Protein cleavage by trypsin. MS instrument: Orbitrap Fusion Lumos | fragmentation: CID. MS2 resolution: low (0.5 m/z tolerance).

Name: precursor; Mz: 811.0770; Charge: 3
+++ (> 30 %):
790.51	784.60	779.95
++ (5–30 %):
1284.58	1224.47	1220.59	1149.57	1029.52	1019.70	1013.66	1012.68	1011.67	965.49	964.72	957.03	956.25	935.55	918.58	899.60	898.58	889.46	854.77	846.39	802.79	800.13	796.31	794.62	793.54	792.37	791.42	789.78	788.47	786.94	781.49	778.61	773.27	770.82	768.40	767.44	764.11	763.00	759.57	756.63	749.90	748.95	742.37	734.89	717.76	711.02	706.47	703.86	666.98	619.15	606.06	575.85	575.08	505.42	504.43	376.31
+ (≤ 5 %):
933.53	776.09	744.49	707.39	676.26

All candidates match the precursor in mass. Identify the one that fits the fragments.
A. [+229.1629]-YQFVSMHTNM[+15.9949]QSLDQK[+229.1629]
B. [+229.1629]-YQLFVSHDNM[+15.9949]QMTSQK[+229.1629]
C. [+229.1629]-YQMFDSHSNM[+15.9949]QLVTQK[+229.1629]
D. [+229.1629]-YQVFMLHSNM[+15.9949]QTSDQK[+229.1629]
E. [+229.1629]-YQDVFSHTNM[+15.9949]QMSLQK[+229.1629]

(D)

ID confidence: confident
Peaks accounted for:
376.31: y1
504.43: y2
505.42: y2 iso1
575.08: b7^2
706.47: y4
707.39: y4 iso1
711.02: y10^2
748.95: b10^2
767.44: b4 or y11^2
790.51: y5-NH3
791.42: y5-NH3 iso1
898.58: b5
918.58: y6-NH3
935.55: y6
964.72: b14^2
1011.67: b6